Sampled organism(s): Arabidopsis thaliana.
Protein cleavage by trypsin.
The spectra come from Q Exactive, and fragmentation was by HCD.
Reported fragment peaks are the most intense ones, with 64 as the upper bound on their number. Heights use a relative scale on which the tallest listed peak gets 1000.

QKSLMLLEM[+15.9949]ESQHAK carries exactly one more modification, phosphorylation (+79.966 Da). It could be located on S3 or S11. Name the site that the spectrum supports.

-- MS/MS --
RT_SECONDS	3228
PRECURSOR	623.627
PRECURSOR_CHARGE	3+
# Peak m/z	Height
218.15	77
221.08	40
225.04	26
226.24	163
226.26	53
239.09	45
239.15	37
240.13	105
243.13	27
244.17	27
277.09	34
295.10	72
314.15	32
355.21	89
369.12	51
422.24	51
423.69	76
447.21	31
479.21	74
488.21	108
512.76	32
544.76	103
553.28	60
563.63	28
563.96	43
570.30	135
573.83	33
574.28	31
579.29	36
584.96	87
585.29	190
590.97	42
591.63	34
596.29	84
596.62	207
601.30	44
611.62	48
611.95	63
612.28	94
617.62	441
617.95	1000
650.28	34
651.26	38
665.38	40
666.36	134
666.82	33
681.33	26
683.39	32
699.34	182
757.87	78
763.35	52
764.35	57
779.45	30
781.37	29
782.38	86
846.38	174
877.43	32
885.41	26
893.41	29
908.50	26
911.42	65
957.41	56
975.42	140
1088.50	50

For y6 at 699.34, y7 at 846.38 and y8 at 975.42, S3 gives a match and placement on S11 gives none. Modification site S3, peptide QKS[+79.9663]LMLLEM[+15.9949]ESQHAK.

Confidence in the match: 99%
Fragment assignments: 218.15 y2 | 355.21 y3 | 570.30 y5 | 699.34 y6 | 846.38 y7 | 423.69 y7^2 | 975.42 y8 | 488.21 y8^2 | 1088.50 y9 | 544.76 y9^2 | 601.30 y10^2 | 666.82 y11^2 | 781.37 b6 | 681.33 y6-H2O | 782.38 y7-CH4SO | 911.42 y8-CH4SO | 957.41 y8-H2O | 479.21 y8-H2O^2 | 512.76 y9-CH4SO^2 | 757.87 y13-H3PO4^2 | 239.15 b2-H2O | 240.13 b2-NH3 | 650.28 b5-H2O | 651.26 b5-NH3 | 683.39 b6-H3PO4 | 763.35 b6-H2O | 764.35 b6-NH3 | 590.97 parent-H3PO4^3 | 617.62 parent-H2O^3 | 617.95 parent-NH3^3 | 243.13 internal LE | 277.09 internal EM[+15.9949]